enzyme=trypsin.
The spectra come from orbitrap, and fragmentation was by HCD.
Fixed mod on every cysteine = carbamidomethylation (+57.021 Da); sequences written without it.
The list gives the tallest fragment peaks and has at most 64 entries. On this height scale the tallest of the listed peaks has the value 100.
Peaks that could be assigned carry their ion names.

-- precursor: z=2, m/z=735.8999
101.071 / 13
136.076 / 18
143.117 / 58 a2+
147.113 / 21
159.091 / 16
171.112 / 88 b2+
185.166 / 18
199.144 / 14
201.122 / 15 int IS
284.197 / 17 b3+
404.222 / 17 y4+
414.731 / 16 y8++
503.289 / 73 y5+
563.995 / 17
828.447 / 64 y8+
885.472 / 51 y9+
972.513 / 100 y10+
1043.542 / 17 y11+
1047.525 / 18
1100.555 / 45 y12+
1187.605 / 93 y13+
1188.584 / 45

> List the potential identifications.
AVISGASGPLDVATGR, 0.99